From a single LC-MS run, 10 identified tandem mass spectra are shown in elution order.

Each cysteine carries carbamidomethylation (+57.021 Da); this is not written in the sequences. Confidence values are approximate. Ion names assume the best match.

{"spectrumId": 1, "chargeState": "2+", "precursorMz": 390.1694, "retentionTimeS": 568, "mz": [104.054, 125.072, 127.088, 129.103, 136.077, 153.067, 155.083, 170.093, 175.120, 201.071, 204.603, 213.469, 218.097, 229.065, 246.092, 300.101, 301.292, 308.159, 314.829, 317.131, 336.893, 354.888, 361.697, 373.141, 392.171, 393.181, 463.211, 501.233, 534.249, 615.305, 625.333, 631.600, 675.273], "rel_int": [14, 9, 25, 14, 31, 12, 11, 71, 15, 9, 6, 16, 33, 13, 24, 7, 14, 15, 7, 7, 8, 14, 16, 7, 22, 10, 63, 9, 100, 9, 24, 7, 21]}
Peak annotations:
y1 175.120
y3 392.171
y4 463.211
y5 534.249
b2 246.092
b3 317.131
b2-NH3 229.065
b3-NH3 300.101
a2 218.097
M immonium 104.054
y3 13C 393.181
Plausible peptides:
1. NMAAGCR - confident
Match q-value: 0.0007 | Protein match: Chondroitin sulfate proteoglycan 4 (CSPG4, Q6UVK1) | Location: 375-381 | Taxon: Homo sapiens

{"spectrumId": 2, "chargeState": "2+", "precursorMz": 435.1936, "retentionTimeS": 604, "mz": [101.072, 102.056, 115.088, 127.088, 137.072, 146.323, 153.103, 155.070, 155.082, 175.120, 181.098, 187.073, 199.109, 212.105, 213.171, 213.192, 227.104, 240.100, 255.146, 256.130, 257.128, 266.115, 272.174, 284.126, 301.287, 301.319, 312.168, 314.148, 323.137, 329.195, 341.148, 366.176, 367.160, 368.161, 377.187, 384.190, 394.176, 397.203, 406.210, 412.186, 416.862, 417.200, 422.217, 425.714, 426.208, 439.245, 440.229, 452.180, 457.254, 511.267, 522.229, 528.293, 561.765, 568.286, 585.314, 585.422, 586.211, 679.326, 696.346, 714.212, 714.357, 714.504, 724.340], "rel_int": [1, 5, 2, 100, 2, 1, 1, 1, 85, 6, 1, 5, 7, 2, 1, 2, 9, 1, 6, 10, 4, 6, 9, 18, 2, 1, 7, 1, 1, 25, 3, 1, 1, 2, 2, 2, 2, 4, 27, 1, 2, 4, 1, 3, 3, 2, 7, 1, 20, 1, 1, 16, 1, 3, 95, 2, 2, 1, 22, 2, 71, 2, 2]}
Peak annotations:
y1 175.120
y2 272.174
y2-NH3 255.146
E immonium 102.056
Plausible peptides:
1. TDHEDPR - fairly confident
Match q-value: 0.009 | Protein match: Cartilage intermediate layer protein 1 (CILP, O75339) | Location: 862-868 | Taxon: Homo sapiens
Probable co-eluting peptide: GPEGAQGPR/2 at m/z 434.72, with b2 155.082, b3 284.126, y3 329.195, b4 341.148, b5 412.186, y4 457.254, y5 528.293, y6 585.314, y7 714.357

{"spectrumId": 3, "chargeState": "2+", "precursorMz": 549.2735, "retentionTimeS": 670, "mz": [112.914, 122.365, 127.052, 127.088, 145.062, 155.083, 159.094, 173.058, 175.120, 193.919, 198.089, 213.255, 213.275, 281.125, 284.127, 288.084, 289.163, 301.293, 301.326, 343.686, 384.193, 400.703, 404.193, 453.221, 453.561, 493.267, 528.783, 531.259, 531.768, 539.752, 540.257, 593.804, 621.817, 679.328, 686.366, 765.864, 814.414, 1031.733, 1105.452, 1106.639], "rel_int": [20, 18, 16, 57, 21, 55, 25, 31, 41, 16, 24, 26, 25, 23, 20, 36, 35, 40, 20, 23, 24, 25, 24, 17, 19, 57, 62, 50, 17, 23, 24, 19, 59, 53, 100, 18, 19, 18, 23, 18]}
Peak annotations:
y1 175.120
y3 289.163
y4 404.193
y7 686.366
y7²⁺ 343.686
b2 155.083
b3 284.127
a2 127.088
Plausible peptides:
1. GPEGAPGKDGGR - confident
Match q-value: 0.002 | Protein match: Collagen alpha-1(II) chain (COL2A1, P02458) | Location: 774-785 | Taxon: Homo sapiens

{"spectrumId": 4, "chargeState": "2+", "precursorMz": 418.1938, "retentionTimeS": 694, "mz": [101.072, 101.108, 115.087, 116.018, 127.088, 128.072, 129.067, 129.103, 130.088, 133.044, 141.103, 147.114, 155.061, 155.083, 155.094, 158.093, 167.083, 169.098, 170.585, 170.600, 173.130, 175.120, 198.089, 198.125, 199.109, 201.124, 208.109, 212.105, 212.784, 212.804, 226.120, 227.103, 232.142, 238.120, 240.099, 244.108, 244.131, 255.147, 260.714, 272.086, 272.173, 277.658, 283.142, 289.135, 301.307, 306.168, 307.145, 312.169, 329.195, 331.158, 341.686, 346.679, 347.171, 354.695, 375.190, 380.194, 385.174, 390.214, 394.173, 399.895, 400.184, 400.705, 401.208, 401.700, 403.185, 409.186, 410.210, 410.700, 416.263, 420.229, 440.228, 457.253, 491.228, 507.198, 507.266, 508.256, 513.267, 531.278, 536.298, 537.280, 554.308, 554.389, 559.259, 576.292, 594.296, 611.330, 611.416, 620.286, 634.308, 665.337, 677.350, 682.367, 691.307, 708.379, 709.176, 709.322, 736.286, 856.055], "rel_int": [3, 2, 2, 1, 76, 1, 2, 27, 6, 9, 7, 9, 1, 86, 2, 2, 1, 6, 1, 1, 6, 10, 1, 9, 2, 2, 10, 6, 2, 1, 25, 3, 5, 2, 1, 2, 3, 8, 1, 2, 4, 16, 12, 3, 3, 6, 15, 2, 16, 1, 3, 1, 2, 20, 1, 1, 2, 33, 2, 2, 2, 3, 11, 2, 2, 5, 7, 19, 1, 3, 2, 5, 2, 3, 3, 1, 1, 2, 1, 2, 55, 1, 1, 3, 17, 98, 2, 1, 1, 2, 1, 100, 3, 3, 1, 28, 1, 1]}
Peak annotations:
y1 175.120
y2 232.142
y3 347.171
y4 507.198
y5 620.286
y1-NH3 158.093
b2-H2O 198.089
a1 101.072
prec-H2O²⁺ 409.186
C(cam) immonium 133.044
Plausible peptides:
1. QSLCDGR - fairly confident
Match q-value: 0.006 | Protein match: Laminin subunit alpha-4 (LAMA4, Q16363) | Location: 1724-1730 | Taxon: Homo sapiens
Probable co-eluting peptide: GPAGPQGPR/2 at m/z 418.72, with b2 155.083, b3 226.120, y2 272.173, b4 283.142, y3 329.195, b5 380.194, y4 457.253, b6 508.256, y5 554.308, y6 611.330, y7 682.367

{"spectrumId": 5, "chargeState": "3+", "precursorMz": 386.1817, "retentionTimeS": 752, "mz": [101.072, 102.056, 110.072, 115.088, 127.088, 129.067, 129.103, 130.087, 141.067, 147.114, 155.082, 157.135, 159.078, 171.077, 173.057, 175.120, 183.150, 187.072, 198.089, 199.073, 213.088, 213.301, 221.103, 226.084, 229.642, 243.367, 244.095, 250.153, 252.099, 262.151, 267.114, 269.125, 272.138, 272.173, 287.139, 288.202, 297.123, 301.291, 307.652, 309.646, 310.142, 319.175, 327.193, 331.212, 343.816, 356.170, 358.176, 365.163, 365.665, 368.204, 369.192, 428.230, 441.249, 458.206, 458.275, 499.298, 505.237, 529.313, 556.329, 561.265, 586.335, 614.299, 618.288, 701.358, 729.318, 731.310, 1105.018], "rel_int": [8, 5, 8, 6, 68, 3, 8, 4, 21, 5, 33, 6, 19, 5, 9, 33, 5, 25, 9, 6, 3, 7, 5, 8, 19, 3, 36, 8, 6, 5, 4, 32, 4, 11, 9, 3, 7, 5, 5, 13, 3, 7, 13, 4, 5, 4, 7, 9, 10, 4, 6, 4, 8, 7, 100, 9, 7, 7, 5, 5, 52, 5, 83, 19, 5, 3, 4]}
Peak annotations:
y1 147.114
y6 614.299
y6²⁺ 307.652
y7²⁺ 365.163
b2 244.095
b4 428.230
b7 729.318
y1-H2O 129.103
y1-NH3 130.087
y7-H2O²⁺ 356.170
y10-H2O²⁺ 505.237
b2-H2O 226.084
b3-H2O 297.123
a1 102.056
a3 287.139
H immonium 110.072
Plausible peptides:
1. ENAIDGEHSGK - fairly confident
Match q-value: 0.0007 | Protein match: Semaphorin-3A (SEMA3A, Q14563) | Location: 249-259 | Taxon: Homo sapiens

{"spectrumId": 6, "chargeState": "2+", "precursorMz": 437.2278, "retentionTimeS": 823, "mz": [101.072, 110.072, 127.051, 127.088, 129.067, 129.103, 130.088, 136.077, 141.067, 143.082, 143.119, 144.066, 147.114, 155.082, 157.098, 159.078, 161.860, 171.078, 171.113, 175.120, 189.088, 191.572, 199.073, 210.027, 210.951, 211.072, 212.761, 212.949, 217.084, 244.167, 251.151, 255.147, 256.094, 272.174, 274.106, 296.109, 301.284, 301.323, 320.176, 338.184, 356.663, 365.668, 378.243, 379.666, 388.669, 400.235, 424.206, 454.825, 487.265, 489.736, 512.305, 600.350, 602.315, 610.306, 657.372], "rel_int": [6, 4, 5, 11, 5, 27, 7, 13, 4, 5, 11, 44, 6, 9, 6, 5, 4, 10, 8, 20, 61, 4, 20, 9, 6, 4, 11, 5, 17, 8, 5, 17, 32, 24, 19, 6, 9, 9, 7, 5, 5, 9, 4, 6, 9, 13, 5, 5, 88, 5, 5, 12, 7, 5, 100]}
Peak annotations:
y1 175.120
y2 272.174
y3 400.235
y4 487.265
y5 600.350
y6 657.372
b2 217.084
b3 274.106
y2-NH3 255.147
b2-H2O 199.073
b3-H2O 256.094
a2 189.088
internal TG-H2O 141.067
internal GL-CO 143.119
internal TG 159.078
internal GL 171.113
Q immonium 101.072
Plausible peptides:
1. DTGLSQPR - confident
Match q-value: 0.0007 | Protein match: Dentin matrix acidic phosphoprotein 1 (DMP1, Q13316) | Location: 303-310 | Taxon: Homo sapiens

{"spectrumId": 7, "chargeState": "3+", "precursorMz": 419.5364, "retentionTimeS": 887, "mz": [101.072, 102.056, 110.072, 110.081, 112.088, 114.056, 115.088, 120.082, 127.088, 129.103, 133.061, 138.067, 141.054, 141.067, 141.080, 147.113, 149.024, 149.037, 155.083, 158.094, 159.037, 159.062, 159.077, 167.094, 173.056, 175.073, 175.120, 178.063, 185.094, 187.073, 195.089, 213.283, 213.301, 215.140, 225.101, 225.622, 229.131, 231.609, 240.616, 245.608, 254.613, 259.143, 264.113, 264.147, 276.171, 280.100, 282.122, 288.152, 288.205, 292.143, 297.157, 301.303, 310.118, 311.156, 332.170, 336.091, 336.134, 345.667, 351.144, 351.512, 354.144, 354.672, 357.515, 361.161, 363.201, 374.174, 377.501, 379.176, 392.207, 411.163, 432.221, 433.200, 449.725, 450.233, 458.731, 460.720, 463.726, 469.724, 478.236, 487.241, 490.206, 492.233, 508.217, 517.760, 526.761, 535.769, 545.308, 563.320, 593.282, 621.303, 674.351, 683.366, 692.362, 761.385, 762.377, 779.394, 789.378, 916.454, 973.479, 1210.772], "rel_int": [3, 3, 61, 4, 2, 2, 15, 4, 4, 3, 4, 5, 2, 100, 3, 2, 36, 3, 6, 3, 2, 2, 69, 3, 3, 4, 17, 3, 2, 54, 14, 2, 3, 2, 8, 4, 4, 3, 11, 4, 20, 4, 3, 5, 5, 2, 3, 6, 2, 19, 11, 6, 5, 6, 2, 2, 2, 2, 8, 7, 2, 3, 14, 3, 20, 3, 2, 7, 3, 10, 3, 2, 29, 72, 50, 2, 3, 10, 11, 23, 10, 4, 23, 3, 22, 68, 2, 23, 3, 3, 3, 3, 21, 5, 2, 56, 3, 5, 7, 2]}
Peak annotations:
y1 175.120
y2 276.171
y3 363.201
y4 450.233
y4²⁺ 225.622
y5 563.320
y6 692.362
y7 779.394
y8 916.454
y8²⁺ 458.731
y9 973.479
y9²⁺ 487.241
y10²⁺ 535.769
y10³⁺ 357.515
y11²⁺ 593.282
b2 187.073
y1-NH3 158.094
y2-NH3 259.143
y4-H2O 432.221
y5-H2O 545.308
y6-H2O 674.351
y7-H2O 761.385
y8-H2O²⁺ 449.725
y9-H2O²⁺ 478.236
y10-H2O²⁺ 526.761
a2 159.077
internal PG-CO 127.088
internal PG 155.083
internal GH-CO 167.094
internal SS 175.073
internal GH 195.089
internal HS 225.101
internal GHS-H2O 264.113
internal GHS 282.122
internal ISS 288.152
internal PGH 292.143
internal HSE-H2O 336.134
internal HSE 354.144
internal PGHS 379.176
internal GHSE 411.163
internal PGHSE 508.217
internal PGHSEI 621.303
E immonium 102.056
H immonium 110.072
R-NH3 immonium 112.088
y7-H2O 13C 762.377
Plausible peptides:
1. ADPGHSEISSTR - confident
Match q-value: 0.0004 | Protein match: Chordin-like protein 2 (CHRDL2, Q6WN34) | Location: 319-330 | Taxon: Homo sapiens

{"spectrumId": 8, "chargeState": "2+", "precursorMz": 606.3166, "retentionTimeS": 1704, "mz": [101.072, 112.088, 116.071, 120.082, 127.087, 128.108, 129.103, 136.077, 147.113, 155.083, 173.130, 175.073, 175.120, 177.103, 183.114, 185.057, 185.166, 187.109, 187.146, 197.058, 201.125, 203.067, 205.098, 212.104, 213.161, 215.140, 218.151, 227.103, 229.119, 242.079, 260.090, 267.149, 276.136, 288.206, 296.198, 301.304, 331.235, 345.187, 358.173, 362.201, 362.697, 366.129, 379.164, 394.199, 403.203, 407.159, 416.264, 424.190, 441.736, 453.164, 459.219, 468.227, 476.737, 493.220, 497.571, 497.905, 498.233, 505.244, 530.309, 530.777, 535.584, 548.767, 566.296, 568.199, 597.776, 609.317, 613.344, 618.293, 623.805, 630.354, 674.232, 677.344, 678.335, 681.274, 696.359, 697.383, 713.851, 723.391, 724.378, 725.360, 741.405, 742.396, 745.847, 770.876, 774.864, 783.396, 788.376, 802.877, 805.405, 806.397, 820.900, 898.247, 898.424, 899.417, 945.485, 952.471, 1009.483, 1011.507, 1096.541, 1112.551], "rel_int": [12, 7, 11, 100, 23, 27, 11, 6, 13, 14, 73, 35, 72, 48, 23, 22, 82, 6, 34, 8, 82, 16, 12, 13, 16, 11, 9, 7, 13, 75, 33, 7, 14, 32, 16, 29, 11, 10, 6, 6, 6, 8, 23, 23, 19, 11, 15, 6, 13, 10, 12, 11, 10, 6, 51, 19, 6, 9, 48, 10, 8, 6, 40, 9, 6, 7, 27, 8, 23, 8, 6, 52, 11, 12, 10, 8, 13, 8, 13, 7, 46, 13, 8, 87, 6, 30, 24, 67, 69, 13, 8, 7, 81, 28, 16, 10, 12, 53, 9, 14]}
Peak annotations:
y1 147.113
y2 218.151
y3 331.235
y6 696.359
y7 783.396
y8 898.424
y9 1011.507
y10 1112.551
b2 201.125
y1-H2O 129.103
b2-H2O 183.114
b3-H2O 296.198
a2 173.130
Y immonium 136.077
y8 13C 899.417
Plausible peptides:
1. VTIDSSYDIAK - confident
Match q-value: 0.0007 | Protein match: Chitinase-3-like protein 1 (CHI3L1, P36222) | Location: 183-193 | Taxon: Homo sapiens
Probable co-eluting peptide: DSGFQM[Oxidation]NQLR/2 at m/z 606.28, with y1 175.120, b2 203.067, b3 260.090, y2 288.206, b4 407.159, y3 416.264, y4 530.309, y5 677.344, y6 805.405, y7 952.471, y8 1009.483, y9 1096.541

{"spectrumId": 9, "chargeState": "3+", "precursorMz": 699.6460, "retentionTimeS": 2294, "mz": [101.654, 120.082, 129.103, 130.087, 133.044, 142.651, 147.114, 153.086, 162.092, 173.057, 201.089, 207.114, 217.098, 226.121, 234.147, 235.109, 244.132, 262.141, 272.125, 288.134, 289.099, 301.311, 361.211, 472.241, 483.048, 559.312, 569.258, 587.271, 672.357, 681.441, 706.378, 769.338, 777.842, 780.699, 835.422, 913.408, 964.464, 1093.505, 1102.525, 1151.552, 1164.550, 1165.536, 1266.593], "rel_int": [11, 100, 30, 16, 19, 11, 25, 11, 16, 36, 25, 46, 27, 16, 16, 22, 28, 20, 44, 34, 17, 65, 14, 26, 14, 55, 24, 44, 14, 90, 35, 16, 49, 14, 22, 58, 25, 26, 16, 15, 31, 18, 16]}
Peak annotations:
y1 147.114
y2 262.141
y3 361.211
y10 1151.552
y11 1266.593
y13²⁺ 777.842
y16²⁺ 913.408
b2 173.057
b3 272.125
y1-H2O 129.103
y1-NH3 130.087
y13-NH3²⁺ 769.338
a3 244.132
F immonium 120.082
C(cam) immonium 133.044
Plausible peptides:
1. DGVGDVCQDDFDADKVVDK - fairly confident
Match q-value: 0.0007 | Protein match: Cartilage oligomeric matrix protein (COMP, P49747) | Location: 498-516 | Taxon: Homo sapiens

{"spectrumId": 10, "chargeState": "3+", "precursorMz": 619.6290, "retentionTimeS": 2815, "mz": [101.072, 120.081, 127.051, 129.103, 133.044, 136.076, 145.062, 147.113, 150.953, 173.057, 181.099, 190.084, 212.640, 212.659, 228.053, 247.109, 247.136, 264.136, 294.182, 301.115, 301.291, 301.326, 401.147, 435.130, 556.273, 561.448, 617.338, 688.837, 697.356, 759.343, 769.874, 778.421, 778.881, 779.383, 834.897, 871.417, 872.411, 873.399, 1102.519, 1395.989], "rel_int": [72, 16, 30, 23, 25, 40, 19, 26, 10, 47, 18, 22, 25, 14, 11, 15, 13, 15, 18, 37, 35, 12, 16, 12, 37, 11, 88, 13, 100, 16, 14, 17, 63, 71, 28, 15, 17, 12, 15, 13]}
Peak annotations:
y1 147.113
y2 294.182
y7 778.421
y12²⁺ 617.338
y13²⁺ 697.356
y14²⁺ 778.881
b2 173.057
b3 301.115
y1-H2O 129.103
y13-NH3²⁺ 688.837
y14-H2O²⁺ 769.874
a2 145.062
Q immonium 101.072
F immonium 120.081
C(cam) immonium 133.044
Y immonium 136.076
y14²⁺ 13C 779.383
Plausible peptides:
1. GDQYCGGLLDRPSGSFK - fairly confident
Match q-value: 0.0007 | Protein match: Procollagen C-endopeptidase enhancer 2 (PCOLCE2, Q9UKZ9) | Location: 150-166 | Taxon: Homo sapiens

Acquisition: The origin of the sample is Homo sapiens. Conditions of this sample: material: explant culture medium; clinical group: normal (Collins grade 0-1); treatment: no treatment; time: pooled medium days 3-21; medium: low-glucose phenol red-free DMEM. Proteins were digested with trypsin. Acquisition details: instrument Q Exactive HF-X, fragmentation HCD.